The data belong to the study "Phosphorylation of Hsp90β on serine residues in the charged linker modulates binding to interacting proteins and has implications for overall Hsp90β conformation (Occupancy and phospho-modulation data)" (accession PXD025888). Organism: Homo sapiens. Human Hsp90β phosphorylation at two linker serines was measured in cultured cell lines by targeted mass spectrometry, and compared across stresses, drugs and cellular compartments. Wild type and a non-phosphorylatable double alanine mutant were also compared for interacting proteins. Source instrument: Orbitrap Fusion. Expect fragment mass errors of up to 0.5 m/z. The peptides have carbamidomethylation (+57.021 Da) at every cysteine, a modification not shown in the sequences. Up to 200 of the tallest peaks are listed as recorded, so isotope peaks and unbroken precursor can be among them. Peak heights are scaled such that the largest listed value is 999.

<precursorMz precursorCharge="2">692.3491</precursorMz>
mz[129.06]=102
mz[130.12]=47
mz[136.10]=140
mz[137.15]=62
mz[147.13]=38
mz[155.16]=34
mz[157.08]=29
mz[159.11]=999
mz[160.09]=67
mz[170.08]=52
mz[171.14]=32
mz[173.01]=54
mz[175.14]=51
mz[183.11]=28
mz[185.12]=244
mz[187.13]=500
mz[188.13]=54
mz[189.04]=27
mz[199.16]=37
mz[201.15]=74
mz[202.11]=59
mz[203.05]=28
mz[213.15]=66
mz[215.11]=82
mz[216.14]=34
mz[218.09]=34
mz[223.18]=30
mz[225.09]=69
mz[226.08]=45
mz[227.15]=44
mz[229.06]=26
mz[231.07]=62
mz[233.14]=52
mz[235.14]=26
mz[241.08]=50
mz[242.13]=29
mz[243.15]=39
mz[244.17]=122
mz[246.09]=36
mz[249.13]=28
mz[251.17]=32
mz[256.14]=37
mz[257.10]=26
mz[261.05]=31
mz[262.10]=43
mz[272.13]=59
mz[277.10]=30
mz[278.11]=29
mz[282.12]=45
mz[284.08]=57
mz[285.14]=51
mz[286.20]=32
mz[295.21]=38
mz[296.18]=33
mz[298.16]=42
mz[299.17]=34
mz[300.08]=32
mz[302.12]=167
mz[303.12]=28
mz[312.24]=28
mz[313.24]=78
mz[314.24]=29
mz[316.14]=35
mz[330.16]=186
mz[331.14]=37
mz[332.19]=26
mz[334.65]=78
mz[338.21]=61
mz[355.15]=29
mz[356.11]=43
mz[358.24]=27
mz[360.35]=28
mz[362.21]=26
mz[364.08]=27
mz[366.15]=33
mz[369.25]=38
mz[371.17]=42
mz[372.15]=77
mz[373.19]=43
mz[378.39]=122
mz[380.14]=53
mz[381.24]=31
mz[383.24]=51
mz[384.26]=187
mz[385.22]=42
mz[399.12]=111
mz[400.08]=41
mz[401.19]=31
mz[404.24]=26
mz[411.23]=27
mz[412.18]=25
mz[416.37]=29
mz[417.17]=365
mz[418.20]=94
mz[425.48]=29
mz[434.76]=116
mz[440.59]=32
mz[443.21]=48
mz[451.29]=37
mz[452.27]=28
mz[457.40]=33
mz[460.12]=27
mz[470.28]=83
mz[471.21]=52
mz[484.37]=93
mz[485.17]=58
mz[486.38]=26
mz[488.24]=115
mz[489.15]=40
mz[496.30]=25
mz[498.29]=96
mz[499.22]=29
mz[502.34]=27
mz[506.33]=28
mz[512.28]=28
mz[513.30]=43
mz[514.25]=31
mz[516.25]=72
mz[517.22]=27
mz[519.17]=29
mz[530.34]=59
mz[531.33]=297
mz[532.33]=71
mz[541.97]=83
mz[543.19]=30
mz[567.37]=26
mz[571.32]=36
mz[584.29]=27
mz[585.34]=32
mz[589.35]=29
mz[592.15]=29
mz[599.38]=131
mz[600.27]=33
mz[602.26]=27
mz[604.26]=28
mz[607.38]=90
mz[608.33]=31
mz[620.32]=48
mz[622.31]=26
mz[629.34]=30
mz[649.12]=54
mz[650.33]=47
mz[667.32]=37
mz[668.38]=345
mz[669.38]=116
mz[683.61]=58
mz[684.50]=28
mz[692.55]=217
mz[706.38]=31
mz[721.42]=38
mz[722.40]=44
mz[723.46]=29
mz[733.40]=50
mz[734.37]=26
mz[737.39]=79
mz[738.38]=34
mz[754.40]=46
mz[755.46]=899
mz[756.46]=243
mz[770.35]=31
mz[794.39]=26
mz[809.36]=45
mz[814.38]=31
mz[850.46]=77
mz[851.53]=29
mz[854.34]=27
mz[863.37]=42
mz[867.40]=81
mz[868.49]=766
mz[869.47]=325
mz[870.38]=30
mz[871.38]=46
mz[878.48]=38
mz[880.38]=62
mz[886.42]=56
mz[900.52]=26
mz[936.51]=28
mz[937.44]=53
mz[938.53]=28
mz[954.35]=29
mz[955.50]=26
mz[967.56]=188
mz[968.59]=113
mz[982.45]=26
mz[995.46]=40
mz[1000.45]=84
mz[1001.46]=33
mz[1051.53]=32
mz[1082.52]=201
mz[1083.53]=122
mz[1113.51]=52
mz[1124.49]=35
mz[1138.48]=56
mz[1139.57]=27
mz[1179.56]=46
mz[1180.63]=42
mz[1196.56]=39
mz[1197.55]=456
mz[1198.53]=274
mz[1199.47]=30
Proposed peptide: SVDDVLSHFAQR(+10.01) - near certain
Formula: C53[13C]6H92N14[15N]4O20; Precursor error: +1.3 ppm; Matched intensity: 55%; Protein's organism: Homo sapiens; Observed mass: 1382.684 Da; Order taken from the database: S1-V2
Identified fragments: 159.11 (a2); 185.12 (y1); 187.13 (b2); 302.12 (b3); 313.24 (y2); 378.39 (y6^2); 384.26 (y3); 385.22 (y3 iso1); 399.12 (b4-18); 400.08 (b4-18 iso1); 417.17 (b4); 418.20 (b4 iso1); 434.76 (y7^2); 484.37 (y8^2); 488.24 (a5); 498.29 (b5-18); 499.22 (b5-18 iso1); 516.25 (b5); 517.22 (b5 iso1); 531.33 (y4); 532.33 (y4 iso1); 541.97 (y9^2); 599.38 (y10^2); 629.34 (b6); 668.38 (y5); 669.38 (y5 iso1); 737.39 (y6-18); 755.46 (y6); 756.46 (y6 iso1); 850.46 (y7-18); 868.49 (y7); 869.47 (y7 iso1); 967.56 (y8); 968.59 (y8 iso1); 982.45 (b9-18); 1000.45 (b9); 1001.46 (b9 iso1); 1082.52 (y9); 1083.53 (y9 iso1); 1179.56 (y10-18); 1197.55 (y10); 1198.53 (y10 iso1)